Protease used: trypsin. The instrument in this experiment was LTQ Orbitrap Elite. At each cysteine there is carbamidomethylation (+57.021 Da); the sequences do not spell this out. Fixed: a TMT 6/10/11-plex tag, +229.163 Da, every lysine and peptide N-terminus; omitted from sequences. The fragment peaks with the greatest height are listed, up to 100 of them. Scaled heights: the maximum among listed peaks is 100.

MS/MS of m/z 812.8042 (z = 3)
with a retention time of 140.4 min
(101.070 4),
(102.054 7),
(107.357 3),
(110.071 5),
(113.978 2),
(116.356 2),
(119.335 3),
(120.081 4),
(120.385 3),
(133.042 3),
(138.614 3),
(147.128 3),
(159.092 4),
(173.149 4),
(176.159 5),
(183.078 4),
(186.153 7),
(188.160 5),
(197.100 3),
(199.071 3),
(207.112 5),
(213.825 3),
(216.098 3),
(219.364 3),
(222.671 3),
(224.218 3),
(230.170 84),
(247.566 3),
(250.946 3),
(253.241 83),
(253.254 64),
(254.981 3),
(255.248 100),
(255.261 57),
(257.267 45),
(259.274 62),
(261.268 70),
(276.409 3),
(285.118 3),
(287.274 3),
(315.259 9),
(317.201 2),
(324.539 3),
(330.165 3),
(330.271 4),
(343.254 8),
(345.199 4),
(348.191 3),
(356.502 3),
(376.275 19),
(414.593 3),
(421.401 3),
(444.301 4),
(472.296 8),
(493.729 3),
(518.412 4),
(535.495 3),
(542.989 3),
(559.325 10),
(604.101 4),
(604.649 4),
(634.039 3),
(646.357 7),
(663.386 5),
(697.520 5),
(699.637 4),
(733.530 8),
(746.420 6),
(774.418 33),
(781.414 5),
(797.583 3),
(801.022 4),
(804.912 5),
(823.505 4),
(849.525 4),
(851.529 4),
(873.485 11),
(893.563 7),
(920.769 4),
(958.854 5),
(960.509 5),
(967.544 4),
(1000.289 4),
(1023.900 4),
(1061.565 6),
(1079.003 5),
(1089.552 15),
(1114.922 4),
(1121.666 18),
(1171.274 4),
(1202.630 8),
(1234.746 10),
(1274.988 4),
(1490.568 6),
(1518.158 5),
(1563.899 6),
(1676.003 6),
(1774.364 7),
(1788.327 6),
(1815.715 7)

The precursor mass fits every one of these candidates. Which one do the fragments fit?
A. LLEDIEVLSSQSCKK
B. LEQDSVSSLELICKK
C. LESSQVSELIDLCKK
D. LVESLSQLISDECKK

LESSQVSELIDLCKK (C). b and y ions matched to peaks: 4 for A, 5 for B, 15 for C and 4 for D.

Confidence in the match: 99%
Ions assigned: imm Q (101.070); imm E (102.054); imm C(cam) (133.042); intact tag (230.170); a_1+ (315.259); b_1+ (343.254); y_1+ (376.275); a_2+ (444.301); b_2+ (472.296); b_3+ (559.325); b_4+ (646.357); y_2+ (733.530); a_5+ (746.420); b_5+ (774.418); b_6+ (873.485); y_3+ (893.563); b_7+ (960.509); a_8+ (1061.565); b_8+ (1089.552); y_5+ (1121.666); b_9+ (1202.630); y_6+ (1234.746); y_9+ (1563.899)